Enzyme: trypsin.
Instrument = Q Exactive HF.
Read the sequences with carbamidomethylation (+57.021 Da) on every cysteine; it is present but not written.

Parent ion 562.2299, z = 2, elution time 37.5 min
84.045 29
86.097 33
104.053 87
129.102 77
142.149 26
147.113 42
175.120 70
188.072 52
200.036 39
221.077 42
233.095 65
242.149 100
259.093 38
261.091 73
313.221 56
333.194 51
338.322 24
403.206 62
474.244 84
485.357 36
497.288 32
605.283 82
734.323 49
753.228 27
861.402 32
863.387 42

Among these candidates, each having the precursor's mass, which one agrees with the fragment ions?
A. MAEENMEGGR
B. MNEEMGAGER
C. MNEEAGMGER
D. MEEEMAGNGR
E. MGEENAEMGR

Option: D; peptide: MEEEMAGNGR. Counting the matched b and y ions gives 1 for A, 1 for B, 1 for C, 6 for D and 1 for E.

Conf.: 0.99
What each peak is:
175.120 y1
403.206 y4
474.244 y5
605.283 y6
734.323 y7
261.091 b2
233.095 a2
259.093 internal-EE
84.045 imm(E-H2O)
104.053 imm(M)